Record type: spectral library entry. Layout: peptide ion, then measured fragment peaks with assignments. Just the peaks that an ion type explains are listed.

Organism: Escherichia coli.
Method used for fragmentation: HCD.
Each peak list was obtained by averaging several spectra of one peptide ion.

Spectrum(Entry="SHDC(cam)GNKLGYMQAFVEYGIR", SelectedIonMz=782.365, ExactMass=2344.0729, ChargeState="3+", mz=np.array([101.071,102.055,104.053,110.072,120.081,136.076,175.119,197.102,225.098,260.105,340.124,345.225,447.695,508.289,532.780,566.740,632.263,637.332,671.211,687.782,696.292,731.811,732.311,736.400,753.359,776.697,799.308,805.355,883.468,954.505,1003.489,1052.472,1060.998,1065.543,1082.565,1132.476,1213.604,1263.520,1433.693]), I=np.array([162,99,198,264,407,472,364,129,999,83,235,144,88,319,88,142,115,400,141,87,137,127,158,508,115,209,103,101,706,769,198,102,337,138,473,120,249,92,256]), annotation=["imm Q","imm E","imm M","imm H","imm F","imm Y","y1","a2","b2","int(MQ)","b3","y3","b8-H2O++","y4","y9-H2O++","b10++","b11++","y5","b6","b12-NH3++","b12++","b13++","b13++ 13C","y6","y19+++","parent-NH3+++","b7","b14++","y7","y8","y17++","y18-NH3++","y18++","y9-NH3","y9","b10","y10","b11","y12"])
Confidence: almost certain, 99%

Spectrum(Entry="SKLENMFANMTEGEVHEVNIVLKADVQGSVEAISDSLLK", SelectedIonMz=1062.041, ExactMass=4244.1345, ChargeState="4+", mz=np.array([311.211,329.221,458.265,460.318,662.378,703.348,775.462,846.505,850.419,909.919,934.138,974.441,975.552,976.542,1023.974,1057.535,1057.797,1058.043,1074.614,1080.999,1137.545,1161.642,1181.609,1187.083,1214.180,1243.630,1282.704,1329.696,1346.726,1445.787,1560.824,1681.774]), I=np.array([252,348,311,371,575,299,289,486,239,207,310,388,844,420,245,271,468,635,415,352,578,448,325,641,242,886,349,448,999,450,465,274]), annotation=["b3-H2O","b3","b4","y4","y6","b6","y7","y8","b7","b16++","b25+++","b17++","y9","y9 13C","b18++","parent-H2O++++","parent-NH3++++","parent-NH3++++ 13C","y10","b19++","b20++","y11","y33+++","b21++","y23++","b22++","y24++","y13-NH3","y13","y14","y15","b15"])
Confidence: almost certain, 98%

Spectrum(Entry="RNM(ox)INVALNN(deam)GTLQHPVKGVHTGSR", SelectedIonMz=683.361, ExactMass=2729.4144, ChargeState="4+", mz=np.array([323.163,372.697,408.216,418.189,420.224,519.299,531.274,557.283,587.829,643.348,645.317,651.855,708.403,713.374,716.392,744.387,751.426,758.925,787.436,815.425,836.441,841.469,844.952,892.968,893.464,901.974,928.507,949.512,950.006,958.517,994.036,1037.592,1174.651]), I=np.array([402,520,214,138,85,163,137,130,148,90,591,125,139,168,132,632,163,140,665,968,142,116,657,208,354,999,260,116,206,408,172,585,179]), annotation=["b5++","b6++","b7++","b3","y4","y10++","b4","y5","y11++","y12-NH3++","b5","y12++","y13++","y7","a6","b6","b7-CH4SO","y14++","y15++","b7","y16-NH3++","y8","y16++","y17-H2O++","y17-NH3++","y17++","b8","y18-H2O++","y18-NH3++","y18++","y19++","y10","y11"])
Confidence: almost certain, 98%

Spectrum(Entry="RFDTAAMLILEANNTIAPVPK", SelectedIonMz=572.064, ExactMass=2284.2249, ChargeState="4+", mz=np.array([226.155,244.165,397.186,419.202,440.286,511.324,591.289,624.408,634.330,662.327,725.452,765.373,793.363,878.451,906.450,1019.538,1024.577]), I=np.array([61,999,305,54,199,378,184,199,77,606,59,50,727,64,503,153,47]), annotation=["y2-H2O","y2","b7++","b3","y4","y5","b5","y6","a6","b6","y7","a7","b7","a8","b8","b9","y10"])
Confidence: almost certain, 99%